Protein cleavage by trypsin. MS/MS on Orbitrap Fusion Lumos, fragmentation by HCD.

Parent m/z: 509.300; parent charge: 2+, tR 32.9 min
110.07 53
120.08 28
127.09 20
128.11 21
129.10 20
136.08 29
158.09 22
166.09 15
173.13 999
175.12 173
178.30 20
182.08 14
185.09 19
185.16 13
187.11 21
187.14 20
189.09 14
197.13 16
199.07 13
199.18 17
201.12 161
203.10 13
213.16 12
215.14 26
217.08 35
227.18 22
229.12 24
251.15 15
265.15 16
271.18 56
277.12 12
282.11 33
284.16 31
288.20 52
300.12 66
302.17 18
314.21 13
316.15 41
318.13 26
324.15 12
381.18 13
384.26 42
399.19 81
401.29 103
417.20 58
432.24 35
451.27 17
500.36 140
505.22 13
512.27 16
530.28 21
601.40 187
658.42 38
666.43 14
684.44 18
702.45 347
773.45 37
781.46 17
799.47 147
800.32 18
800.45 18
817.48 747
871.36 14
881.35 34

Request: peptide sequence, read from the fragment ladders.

Precursor neutral mass is 1016.585 Da (m/z 509.300, charge state 2+).

y ladder (C-terminus first), start = water + proton (19.018):
y1 175.12: +156.10 = R
y2 288.20: +113.08 = L/I
y3 401.29: +113.09 = L/I
y4 500.36: +99.07 = V
y5 601.40: +101.04 = T
y6 702.45: +101.05 = T
y7 817.48: +115.03 = D
From: last y ion; to: whole peptide (MH+); difference: 200.11 = possibly L/I + S, or T + V

The b ladder begins at 1.007 (a proton) and is read from the N-terminus:
b2 201.12: +200.11 = possibly L/I + S, or T + V
b3 316.15: +115.03 = D
b4 417.20: +101.05 = T

Reading, N- to C-terminus: {200.11}DTTVLLR (unresolved stretches are given as masses). Read L as L or I.

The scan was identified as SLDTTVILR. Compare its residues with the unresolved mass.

200.11: SL, 200.116 by calculation
The whole peptide comes to 1016.587 Da, against 1016.585 measured.

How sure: 0.99
Fragment ions: y1 = 175.12, y2 = 288.20, y3 = 401.29, y4 = 500.36, y5 = 601.40, y6 = 702.45, y7 = 817.48, b2 = 201.12, b3 = 316.15, b4 = 417.20, y1-NH3 = 158.09, y2-NH3 = 271.18, y3-NH3 = 384.26, y6-H2O = 684.44, y7-H2O = 799.47, y7-NH3 = 800.45, b4-H2O = 399.19, a2 = 173.13, int(TT-H2O) = 185.09, int(VI-CO) = 185.16, int(DT-CO) = 189.09, int(DT-H2O) = 199.07, int(IL-CO) = 199.18, int(TT) = 203.10, int(VI) = 213.16, int(DT) = 217.08, int(IL) = 227.18, int(LD) = 229.12, int(TTV-H2O) = 284.16, int(DTT-H2O) = 300.12, int(TTV) = 302.17, int(TVI) = 314.21, int(DTT) = 318.13